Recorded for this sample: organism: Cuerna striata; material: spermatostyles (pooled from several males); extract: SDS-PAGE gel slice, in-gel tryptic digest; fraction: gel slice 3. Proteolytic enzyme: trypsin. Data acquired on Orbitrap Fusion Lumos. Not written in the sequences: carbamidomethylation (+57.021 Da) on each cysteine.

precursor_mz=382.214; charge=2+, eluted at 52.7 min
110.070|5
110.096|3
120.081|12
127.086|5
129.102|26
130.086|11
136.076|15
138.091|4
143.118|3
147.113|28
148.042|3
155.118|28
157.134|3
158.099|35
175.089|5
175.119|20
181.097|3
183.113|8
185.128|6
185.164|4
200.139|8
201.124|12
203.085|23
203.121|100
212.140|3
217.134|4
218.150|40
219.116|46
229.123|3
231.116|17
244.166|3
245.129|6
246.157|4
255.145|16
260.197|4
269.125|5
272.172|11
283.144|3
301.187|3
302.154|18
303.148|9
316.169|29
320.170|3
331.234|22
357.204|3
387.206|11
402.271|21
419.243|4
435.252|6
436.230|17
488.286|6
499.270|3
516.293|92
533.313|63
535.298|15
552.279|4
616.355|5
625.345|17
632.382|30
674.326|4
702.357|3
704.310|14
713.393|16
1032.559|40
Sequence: MVMALAK
Confidence: 0.99
Elemental formula: C33H62N8O8S2
Monoisotopic mass: 762.4132 Da
Assigned peaks: y1-H2O 129.10; y1-NH3 130.09; y1 147.11; AL-CO internal 157.13; MA-CO internal 175.09; AL internal 185.13; y2-H2O 200.14; y2-NH3 201.12; MA internal 203.09; a2 203.12; y2 218.15; b2 231.12; VMA internal 302.15; MAL internal 316.17; y3 331.23; MALA internal 387.21; y4 402.27; y5 533.31; y6 632.38